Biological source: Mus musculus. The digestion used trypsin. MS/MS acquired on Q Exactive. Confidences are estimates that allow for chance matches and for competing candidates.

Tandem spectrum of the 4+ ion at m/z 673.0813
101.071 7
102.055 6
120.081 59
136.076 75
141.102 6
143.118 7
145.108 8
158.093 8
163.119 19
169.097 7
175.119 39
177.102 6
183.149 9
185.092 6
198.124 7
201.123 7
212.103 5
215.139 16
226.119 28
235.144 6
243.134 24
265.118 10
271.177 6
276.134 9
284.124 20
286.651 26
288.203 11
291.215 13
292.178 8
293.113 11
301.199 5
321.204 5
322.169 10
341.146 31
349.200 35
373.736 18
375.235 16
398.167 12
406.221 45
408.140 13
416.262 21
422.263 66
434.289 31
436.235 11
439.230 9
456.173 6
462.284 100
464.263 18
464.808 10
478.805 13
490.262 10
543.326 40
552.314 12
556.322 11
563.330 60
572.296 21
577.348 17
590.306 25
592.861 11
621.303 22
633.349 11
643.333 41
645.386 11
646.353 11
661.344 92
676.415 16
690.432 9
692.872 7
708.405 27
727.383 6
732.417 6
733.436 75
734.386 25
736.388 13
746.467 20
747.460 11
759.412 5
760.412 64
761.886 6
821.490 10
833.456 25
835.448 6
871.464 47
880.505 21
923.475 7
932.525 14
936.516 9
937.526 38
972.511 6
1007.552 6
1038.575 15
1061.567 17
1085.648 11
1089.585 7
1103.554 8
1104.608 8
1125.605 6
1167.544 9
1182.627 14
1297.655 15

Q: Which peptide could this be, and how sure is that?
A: [+144.1021]-FNPSAVYEDPQDGSTGFGLFQIR
Match confidence: 0.99

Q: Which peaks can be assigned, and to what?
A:
ion	m/z
y1 +R	175.119
y2 +I	288.203
y3 +Q	416.262
y4 +F	563.330
y5 +L	676.415
y6 +G	733.436
y7 +F	880.505
y8 +G	937.526
y9 +T	1038.575
y10 +S	1125.605
y11 +G	1182.627
y12 +D	1297.655
y14^2 +PQ	761.886
b1 +[+144.1021]-F	292.178
b2 +N	406.221
b4 +PS	590.306
b5 +A	661.344
b6 +V	760.412
b7 +Y	923.475
b9 +ED	1167.544
y1-NH3	158.093
y2-NH3	271.177
b4-H2O	572.296
b5-H2O	643.333
a5	633.349
a6	732.417
PS internal	185.092
PQ-CO internal	198.124
NP internal	212.103
PQ internal	226.119
YE-CO internal	265.118
FQ internal	276.134
YE internal	293.113
DPQ internal	341.146
PQDG internal	398.167
YED internal	408.140
DPQD internal	456.173
Imm-Q	101.071
Imm-E	102.055
Imm-F	120.081
Imm-Y	136.076
tag ion	145.108

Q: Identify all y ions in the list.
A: y1, y2, y3, y4, y5, y6, y7, y8, y9, y10, y11, y12 and y14.

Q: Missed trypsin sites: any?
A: Zero missed sites.

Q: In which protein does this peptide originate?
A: Lysozyme-like protein 4 (Lyzl4, Q9D925), residues 57 to 79.

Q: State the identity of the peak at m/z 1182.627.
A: m/z 1182.627 is assigned as y11, that is, the last 11 residues (GSTGFGLFQIR), charge 1+.